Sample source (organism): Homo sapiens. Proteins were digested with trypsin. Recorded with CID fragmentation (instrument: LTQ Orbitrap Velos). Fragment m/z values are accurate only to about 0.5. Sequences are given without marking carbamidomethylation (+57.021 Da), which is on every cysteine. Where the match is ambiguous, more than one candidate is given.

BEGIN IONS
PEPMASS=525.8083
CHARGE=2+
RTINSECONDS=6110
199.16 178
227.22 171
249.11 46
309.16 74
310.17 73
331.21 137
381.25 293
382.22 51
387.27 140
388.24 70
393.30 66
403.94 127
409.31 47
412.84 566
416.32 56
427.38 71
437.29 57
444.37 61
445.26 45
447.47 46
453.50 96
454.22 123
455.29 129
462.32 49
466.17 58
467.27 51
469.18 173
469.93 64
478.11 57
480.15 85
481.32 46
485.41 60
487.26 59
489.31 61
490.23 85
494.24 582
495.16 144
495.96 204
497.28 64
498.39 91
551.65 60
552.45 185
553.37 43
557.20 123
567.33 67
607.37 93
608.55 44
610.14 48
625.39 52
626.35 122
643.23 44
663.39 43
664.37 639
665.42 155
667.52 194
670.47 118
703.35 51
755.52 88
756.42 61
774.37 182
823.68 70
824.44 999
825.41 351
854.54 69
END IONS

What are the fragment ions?
310.17 y2 +ER[Label:13C(6)] | 381.25 y3 +A | 494.24 y4 +L | 607.37 y5 +L | 664.37 y6 +G | 824.44 y7 +C | 412.84 y7++ | 469.18 y8++ +L | 227.22 b2 +LL | 387.27 b3 +C | 444.37 b4 +G | 557.20 b5 +L | 670.47 b6 +L | 199.16 a2 | 382.22 y3 iso1 | 495.16 y4 iso1 | 608.55 y5 iso1 | 665.42 y6 iso1 | 825.41 y7 iso1

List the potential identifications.
LLCGLLAER[Label:13C(6)] - 0.99

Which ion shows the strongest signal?
m/z 824.44 is identified as y7, representing the last 7 residues (CGLLAER), charge 1+.

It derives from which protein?
Macrophage migration inhibitory factor (MIF, P14174), residues 79 to 87.

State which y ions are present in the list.
y2, y3, y4, y5, y6, y7 and y8.

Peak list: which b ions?
b2, b3, b4, b5 and b6.